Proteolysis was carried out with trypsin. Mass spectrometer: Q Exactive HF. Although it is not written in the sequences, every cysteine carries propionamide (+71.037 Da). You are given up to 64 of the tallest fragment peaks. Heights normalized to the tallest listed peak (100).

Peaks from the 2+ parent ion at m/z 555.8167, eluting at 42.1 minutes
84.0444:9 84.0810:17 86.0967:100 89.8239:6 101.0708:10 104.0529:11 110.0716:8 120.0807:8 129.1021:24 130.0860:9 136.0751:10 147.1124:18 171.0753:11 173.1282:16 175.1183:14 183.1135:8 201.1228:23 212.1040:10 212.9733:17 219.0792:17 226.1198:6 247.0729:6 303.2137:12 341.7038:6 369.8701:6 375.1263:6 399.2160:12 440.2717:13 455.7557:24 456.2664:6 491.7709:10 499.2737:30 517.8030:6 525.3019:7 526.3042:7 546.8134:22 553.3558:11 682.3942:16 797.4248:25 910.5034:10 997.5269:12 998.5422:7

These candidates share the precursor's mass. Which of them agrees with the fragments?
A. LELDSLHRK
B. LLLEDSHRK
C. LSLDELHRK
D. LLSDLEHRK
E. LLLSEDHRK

C, sequence LSLDELHRK.

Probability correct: 99%
What each peak is:
  84.0444 Imm-E-H2O
  84.0810 Imm-K-NH3
  86.0967 Imm-L/I
  110.0716 Imm-H
  129.1021 y1-H2O
  130.0860 y1-NH3
  147.1124 y1
  173.1282 a2
  183.1135 b2-H2O
  201.1228 b2
  303.2137 y2
  341.7038 y5 2+
  399.2160 y6 2+
  440.2717 y3
  455.7557 y7 2+
  499.2737 y8 2+
  546.8134 prec-H2O 2+
  553.3558 y4
  682.3942 y5
  797.4248 y6
  910.5034 y7